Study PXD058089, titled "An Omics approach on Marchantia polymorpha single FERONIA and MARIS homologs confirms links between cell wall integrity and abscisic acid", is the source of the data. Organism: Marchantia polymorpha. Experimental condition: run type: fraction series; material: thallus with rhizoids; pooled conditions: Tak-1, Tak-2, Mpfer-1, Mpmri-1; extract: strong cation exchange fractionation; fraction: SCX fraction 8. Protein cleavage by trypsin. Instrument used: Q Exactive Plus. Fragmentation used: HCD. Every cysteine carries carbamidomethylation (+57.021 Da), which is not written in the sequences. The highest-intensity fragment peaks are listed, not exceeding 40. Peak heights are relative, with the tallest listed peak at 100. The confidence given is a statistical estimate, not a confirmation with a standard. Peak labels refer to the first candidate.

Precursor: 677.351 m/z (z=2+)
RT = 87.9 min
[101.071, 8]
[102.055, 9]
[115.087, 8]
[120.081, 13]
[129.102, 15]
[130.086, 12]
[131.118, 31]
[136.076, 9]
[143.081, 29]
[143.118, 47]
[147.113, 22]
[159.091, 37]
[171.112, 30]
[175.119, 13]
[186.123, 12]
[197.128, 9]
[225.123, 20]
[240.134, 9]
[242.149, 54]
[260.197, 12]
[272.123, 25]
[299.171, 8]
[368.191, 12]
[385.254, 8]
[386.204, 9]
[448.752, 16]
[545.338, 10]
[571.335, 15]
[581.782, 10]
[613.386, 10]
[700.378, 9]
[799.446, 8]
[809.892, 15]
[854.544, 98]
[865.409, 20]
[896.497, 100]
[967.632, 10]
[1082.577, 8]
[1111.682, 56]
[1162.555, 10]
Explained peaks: [(175.119, "y1 +R"), (385.254, "y3 +PL"), (571.335, "y4 +W"), (700.378, "y5 +E"), (799.446, "y6 +V"), (896.497, "y7 +P"), (448.752, "y7++"), (1082.577, "y8 +W"), (143.081, "b2 +AA"), (272.123, "b3 +E"), (115.087, "a2"), (102.055, "immonium E"), (159.091, "immonium W")]
Potential peptides: {"AAEWPVEWPLR": "very strong"}
Calculated monoisotopic mass: 1352.6877 Da; Protein: Methyltransferase (AXG93_3569s1100, A0A176WJV7); Position in protein: 579-589; Taxon: Marchantia polymorpha; Residues the ladder does not order: P9-L10
Likely co-fragmented peptide: LQGSLPLVSLVAR (2+, m/z 676.92): b2 242.149, b3 299.171, b4 386.204, y5 545.338, y8 854.544, y9 967.632, y11 1111.682